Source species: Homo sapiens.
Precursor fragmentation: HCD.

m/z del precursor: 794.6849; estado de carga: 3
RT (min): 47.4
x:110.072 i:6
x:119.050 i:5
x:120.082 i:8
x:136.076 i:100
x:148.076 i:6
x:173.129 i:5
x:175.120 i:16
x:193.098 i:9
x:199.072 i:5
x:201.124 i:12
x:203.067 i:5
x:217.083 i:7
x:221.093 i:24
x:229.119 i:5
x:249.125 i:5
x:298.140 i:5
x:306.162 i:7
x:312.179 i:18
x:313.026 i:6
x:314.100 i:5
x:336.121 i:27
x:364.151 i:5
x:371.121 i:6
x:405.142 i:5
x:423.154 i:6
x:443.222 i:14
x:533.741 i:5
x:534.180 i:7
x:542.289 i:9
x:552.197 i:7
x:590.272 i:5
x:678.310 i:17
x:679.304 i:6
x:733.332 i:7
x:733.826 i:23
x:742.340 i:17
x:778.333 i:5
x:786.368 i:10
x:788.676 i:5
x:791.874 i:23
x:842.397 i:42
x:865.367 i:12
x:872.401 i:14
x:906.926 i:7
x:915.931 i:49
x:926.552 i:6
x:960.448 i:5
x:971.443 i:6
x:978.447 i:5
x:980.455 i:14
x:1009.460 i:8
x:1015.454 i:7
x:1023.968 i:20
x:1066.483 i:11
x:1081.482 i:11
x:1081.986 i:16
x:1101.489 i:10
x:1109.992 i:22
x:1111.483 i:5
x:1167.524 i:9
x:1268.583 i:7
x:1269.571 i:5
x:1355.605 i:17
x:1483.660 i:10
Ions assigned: y8+ 1009.460 | y9+ +G 1066.483 | y10+ +T 1167.524 | y11+ +T 1268.583 | y12+ +S 1355.605 | y12++ 678.310 | y13+ +Q 1483.660 | y13++ 742.340 | y14++ +V 791.874 | y15++ +T 842.397 | y16++ +F 915.931 | y17++ +E 980.455 | y18++ +S 1023.968 | y19++ +D 1081.482 | y20++ +G 1109.992 | b2+ +YG 221.093 | b3+ +D 336.121 | y13-H2O++ 733.332 | y13-NH3++ 733.826 | y16-H2O++ 906.926 | y17-H2O++ 971.443 | y18-NH3++ 1015.454 | y20-NH3++ 1101.489 | b4-H2O+ 405.142 | b5-H2O+ 534.180 | a2+ 193.098 | precursor-H2O+++ 788.676 | imm(H) 110.072 | imm(F) 120.082 | imm(Y) 136.076 | y19++ 13C 1081.986
Leading candidate: YGDSEFTVQSTTGHC[+57.0215]VHMRGL
Certainty: 0.90
PTMs: carbamidomethylation on C15 | Molecular formula: C100H152N30O34S2 | Intensity explained: 69% | Backbone bonds with an ion: 13 of 20 | Species: Homo sapiens | Measured neutral mass: 2381.033 Da | Stretches of unproven order: H14-L21